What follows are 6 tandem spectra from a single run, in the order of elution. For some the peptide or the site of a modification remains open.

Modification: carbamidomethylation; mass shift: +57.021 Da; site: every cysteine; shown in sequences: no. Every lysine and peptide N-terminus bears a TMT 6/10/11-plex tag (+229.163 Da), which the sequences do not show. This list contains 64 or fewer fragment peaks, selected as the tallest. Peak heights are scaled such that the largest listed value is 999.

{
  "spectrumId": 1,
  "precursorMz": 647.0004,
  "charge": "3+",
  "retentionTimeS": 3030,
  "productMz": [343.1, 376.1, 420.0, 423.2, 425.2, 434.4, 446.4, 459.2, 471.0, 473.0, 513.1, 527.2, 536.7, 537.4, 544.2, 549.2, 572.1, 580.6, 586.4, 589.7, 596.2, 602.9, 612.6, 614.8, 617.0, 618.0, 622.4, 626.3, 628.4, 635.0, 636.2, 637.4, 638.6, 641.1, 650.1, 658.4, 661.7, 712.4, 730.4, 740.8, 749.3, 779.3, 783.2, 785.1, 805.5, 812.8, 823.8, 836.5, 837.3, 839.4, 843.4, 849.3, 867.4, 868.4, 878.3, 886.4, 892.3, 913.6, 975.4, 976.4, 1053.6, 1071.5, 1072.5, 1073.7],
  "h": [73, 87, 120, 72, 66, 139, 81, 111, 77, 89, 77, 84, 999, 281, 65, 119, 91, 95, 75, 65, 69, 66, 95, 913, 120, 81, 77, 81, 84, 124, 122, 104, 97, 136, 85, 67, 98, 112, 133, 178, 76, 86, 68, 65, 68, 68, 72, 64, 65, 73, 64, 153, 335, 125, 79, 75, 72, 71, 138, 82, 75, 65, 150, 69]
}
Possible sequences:
1) NDIASHPPVEGSYAPR (very likely, 95%)
PTMs: only the fixed ones | Monoisotopic mass: 1937.9798 Da | Mass error: -0.2 ppm | Cleavages seen: 7 of 15 | Taxon: Homo sapiens | Measured neutral mass: 1937.979 Da
Fragment assignments: 343.1 [y3], 779.3 [y7], 878.3 [y8], 975.4 [y9], 1072.5 [y10], 536.7 [y10^2+], 740.8 [y14^2+], 459.2 [b2], 730.4 [b5], 867.4 [b6], 434.4 [b6^2+], 626.3 [b4-17], 712.4 [b5-18], 641.1 [prec-18^3+], 868.4 [b6 iso1], 976.4 [y9 iso1], 1073.7 [y10 iso1]

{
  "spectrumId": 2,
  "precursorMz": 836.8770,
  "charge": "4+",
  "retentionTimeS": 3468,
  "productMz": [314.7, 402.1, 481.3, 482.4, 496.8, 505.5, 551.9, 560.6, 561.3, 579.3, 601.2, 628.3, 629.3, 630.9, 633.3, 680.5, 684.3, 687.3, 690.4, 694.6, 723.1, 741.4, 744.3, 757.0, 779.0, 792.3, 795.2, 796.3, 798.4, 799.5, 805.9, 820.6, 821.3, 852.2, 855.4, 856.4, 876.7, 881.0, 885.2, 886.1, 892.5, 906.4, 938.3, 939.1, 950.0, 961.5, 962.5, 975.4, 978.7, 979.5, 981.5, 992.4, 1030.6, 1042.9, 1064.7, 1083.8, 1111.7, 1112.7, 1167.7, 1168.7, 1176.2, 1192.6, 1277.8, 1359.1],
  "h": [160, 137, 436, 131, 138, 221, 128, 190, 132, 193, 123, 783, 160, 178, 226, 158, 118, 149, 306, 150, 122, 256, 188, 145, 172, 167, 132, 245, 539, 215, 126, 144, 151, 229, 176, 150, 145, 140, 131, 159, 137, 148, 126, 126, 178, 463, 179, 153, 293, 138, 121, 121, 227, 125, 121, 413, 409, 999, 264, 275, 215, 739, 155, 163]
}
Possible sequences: no reliable match
Measured neutral mass: 3343.479 Da

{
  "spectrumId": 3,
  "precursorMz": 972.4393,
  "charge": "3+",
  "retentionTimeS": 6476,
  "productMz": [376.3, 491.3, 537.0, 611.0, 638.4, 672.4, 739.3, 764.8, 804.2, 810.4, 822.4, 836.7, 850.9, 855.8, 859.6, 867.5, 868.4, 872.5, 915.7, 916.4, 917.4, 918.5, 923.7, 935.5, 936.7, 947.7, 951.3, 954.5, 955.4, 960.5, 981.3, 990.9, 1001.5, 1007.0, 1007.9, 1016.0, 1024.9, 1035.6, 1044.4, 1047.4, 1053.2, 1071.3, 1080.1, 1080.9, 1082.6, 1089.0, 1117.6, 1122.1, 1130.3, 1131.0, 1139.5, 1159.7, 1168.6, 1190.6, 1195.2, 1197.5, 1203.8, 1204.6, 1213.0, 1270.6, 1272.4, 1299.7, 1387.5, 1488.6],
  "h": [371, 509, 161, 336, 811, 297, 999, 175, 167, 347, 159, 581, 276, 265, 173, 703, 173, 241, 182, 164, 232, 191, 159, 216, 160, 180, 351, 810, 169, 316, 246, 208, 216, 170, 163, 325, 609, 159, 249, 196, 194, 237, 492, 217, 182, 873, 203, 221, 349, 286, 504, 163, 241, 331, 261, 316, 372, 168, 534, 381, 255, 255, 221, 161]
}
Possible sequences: no confident match
Measured neutral mass: 2914.296 Da

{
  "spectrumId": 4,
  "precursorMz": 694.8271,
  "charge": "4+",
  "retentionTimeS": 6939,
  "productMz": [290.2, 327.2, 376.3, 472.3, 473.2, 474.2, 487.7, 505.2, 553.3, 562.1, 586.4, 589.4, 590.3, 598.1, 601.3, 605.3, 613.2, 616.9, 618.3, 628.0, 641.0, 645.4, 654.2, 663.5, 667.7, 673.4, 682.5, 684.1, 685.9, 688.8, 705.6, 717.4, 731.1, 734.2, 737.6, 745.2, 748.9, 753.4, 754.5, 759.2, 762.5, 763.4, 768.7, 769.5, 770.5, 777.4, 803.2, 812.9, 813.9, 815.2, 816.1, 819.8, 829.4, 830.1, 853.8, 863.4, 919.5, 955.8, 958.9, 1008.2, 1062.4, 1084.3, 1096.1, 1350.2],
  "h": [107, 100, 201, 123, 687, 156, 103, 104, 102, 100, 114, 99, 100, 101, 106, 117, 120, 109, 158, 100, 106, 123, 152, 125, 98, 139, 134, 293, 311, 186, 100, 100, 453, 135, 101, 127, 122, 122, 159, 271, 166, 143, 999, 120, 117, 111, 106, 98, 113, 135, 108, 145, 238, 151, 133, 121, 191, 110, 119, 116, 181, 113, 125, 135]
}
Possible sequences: not identified
Measured neutral mass: 2775.279 Da

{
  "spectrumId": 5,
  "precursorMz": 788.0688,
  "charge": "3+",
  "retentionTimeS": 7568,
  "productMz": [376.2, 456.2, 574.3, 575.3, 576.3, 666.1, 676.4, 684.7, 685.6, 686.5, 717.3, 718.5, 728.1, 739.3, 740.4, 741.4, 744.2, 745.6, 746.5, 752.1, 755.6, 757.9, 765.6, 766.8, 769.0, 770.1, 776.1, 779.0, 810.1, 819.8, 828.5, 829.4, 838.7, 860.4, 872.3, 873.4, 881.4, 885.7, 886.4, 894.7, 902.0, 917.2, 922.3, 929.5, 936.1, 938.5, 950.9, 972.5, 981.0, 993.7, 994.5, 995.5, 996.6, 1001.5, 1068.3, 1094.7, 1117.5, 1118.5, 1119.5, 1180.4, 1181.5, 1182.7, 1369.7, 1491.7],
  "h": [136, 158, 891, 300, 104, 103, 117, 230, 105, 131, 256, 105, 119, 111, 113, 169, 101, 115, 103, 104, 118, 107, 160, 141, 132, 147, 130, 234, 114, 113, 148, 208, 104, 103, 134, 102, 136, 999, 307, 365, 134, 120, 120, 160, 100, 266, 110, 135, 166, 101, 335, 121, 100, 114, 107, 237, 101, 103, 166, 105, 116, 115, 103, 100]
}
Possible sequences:
1) MEEVYLPDNINEGQVQVR (very likely, 85%)
PTMs: only the fixed ones | Monoisotopic mass: 2361.1838 Da | Mass error: +0.3 ppm | Cleavages seen: 8 of 17 | Taxon: Homo sapiens | Measured neutral mass: 2361.185 Da
Fragment assignments: 686.5 [y6], 929.5 [y8], 684.7 [y12^2+], 741.4 [y13^2+], 872.3 [y15^2+], 1001.5 [y17^2+], 881.4 [b5], 994.5 [b6], 717.3 [b10^2+], 981.0 [b15^2+], 1094.7 [b17^2+], 765.6 [b11-18^2+], 995.5 [b6 iso1]

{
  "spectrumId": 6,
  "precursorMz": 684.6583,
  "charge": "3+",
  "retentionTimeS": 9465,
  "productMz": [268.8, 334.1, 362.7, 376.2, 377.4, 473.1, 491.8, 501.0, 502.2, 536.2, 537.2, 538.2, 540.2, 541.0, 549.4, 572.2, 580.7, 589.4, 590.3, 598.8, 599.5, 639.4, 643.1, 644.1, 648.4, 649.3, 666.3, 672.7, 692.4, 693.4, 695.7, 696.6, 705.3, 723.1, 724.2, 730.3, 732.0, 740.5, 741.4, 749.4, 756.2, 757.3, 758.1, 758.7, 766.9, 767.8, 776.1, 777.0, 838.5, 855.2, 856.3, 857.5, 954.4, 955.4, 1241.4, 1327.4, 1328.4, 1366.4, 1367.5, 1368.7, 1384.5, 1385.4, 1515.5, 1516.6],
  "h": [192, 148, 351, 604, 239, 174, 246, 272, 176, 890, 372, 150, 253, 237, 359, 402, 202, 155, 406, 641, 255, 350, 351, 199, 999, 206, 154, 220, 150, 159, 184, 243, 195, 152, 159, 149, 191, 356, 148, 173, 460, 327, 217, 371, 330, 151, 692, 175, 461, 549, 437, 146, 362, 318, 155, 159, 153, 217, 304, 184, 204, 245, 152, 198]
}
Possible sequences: no confident match
Measured neutral mass: 2050.953 Da

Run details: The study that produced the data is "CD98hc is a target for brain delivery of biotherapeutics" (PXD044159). The sample was obtained from Homo sapiens. Protease for the digest: trypsin. The instrument in this experiment was Orbitrap Fusion; ions were fragmented by CID. Fragment m/z values are accurate only to about 0.5.